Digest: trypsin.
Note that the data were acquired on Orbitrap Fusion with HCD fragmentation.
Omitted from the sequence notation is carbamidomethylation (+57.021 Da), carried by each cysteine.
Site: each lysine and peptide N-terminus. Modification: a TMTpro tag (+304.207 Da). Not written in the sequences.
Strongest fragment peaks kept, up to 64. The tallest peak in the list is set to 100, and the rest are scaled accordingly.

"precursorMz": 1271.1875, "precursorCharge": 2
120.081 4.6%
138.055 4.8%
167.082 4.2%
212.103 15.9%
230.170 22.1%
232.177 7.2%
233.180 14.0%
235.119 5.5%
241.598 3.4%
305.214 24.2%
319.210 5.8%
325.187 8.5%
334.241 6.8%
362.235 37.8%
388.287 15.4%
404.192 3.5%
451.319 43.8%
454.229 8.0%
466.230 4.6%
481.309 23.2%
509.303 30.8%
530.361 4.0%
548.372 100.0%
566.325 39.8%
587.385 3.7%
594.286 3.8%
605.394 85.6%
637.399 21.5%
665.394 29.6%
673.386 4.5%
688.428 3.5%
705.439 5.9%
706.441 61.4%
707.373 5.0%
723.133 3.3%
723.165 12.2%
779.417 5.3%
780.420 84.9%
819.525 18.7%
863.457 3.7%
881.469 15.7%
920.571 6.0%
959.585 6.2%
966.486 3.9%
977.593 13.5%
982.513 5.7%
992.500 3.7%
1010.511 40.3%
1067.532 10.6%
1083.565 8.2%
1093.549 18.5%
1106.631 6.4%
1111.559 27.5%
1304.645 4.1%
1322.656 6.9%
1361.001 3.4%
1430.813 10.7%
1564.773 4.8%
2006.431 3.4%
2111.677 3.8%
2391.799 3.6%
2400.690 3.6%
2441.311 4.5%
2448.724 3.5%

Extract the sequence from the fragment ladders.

Precursor: m/z 1271.1875; charge: 2+; neutral mass: 2540.360 Da.

Series: y; read from: C-terminus; start: water plus a proton (19.018):
y1 451.319: +432.301 = K(+304.21)
y2 548.372: +97.053 = P
y3 605.394: +57.022 = G
y4 706.441: +101.047 = T
y5 819.525: +113.084 = L/I
y6 920.571: +101.046 = T
y7 977.593: +57.022 = G
y8 1106.631: +129.038 = E
y 1430.813: +324.182 = residues left unassigned
Between the last y ion and the whole peptide (MH+): 1110.55 = residues left unassigned

b-ion ladder, read starting at the N-terminus, from a single proton (1.007):
b1 362.235: +361.228 = G with the terminal +304.21
b2 509.303: +147.068 = F
b3 566.325: +57.022 = G
b4 665.394: +99.069 = V
b5 780.420: +115.026 = D
b6 881.469: +101.049 = T
b7 1010.511: +129.042 = E
b8 1111.559: +101.048 = T
b10 1322.656: +211.097 = tentatively N + P, order unknown
b12 1564.773: +242.117 = tentatively E + L/I, or N + Q, order unknown

Between the cleavages of b 1322.656 and y 1106.631, by the precursor mass: 113.09 = L/I

These singly charged ions give only part of the sequence: GFGVDTET[gap 211.097]LEGTLTGPK. L = Leu or Ile.

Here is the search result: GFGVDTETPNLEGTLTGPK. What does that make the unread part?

PN weighs 211.096, for the gap of 211.097.
The whole peptide comes to 2540.362 Da, against 2540.360 measured.

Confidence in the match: firm
Matched peaks:
120.081: imm. F
212.103: int PN
305.214: whole tag
325.187: int PNL
334.241: a1
362.235: b1
451.319: y1
454.229: int PNLE
481.309: a2
509.303: b2
530.361: y2-18
548.372: y2
566.325: b3
587.385: y3-18
605.394: y3
637.399: a4
665.394: b4
688.428: y4-18
706.441: y4
780.420: b5
819.525: y5
863.457: b6-18
881.469: b6
920.571: y6
959.585: y7-18
977.593: y7
982.513: a7
992.500: b7-18
1010.511: b7
1083.565: a8
1093.549: b8-18
1106.631: y8
1111.559: b8
1304.645: b10-18
1322.656: b10
1430.813: y11
1564.773: b12